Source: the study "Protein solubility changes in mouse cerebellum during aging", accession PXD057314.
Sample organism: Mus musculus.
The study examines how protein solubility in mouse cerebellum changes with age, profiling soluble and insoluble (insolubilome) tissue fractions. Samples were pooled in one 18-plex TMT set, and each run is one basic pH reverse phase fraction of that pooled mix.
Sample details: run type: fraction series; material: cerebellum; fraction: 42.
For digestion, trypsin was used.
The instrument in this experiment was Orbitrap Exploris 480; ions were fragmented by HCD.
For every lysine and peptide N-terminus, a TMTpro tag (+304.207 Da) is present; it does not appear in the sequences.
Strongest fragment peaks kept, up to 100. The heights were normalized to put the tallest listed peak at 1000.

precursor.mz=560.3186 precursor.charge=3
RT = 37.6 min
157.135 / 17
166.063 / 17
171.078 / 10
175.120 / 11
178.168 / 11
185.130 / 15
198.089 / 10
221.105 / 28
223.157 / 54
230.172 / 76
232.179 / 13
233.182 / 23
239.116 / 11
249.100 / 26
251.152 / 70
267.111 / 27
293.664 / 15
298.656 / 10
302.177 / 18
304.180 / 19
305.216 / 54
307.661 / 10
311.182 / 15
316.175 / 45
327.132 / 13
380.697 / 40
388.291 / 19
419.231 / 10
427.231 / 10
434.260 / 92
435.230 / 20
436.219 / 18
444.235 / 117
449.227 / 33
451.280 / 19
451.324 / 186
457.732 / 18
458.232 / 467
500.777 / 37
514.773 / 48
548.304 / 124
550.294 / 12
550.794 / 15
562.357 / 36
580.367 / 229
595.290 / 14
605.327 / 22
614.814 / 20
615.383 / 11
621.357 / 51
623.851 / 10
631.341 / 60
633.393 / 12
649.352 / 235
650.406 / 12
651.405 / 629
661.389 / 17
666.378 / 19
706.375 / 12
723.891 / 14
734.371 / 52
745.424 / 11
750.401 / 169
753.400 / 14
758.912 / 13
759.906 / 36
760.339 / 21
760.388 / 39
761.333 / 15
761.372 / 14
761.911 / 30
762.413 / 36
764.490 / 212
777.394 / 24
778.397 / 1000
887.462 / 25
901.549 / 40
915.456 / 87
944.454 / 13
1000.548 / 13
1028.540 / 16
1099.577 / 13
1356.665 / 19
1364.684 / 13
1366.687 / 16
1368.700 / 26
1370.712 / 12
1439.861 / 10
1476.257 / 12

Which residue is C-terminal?
Lysine (K).

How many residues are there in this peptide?
9 residues long.

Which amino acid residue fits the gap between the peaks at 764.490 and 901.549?
Here the gap is 137.059, a match for histidine (H) with its residue mass of 137.059.

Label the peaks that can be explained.
451.324 (y1), 580.367 (y2), 651.405 (y3), 764.490 (y4), 901.549 (y5), 451.280 (y5^2), 434.260 (b1), 548.304 (b2), 649.352 (b3), 778.397 (b4), 915.456 (b5), 458.232 (b5^2), 1028.540 (b6), 514.773 (b6^2), 1099.577 (b7), 550.294 (b7^2), 614.814 (b8^2), 562.357 (y2-18), 633.393 (y3-18), 631.341 (b3-18), 760.388 (b4-18), 761.372 (b4-17), 449.227 (b5-18^2), 621.357 (a3), 750.401 (a4), 887.462 (a5), 1000.548 (a6), 157.135 (internal LA-28), 185.130 (internal LA), 223.157 (internal HL-28), 239.116 (internal EH-28), 249.100 (internal EH-18), 251.152 (internal HL), 267.111 (internal EH), 305.216 (cleaved tag), 550.794 (b7^2 M+1)

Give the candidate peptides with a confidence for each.
ENTEHLAEK
Assignment confidence: firm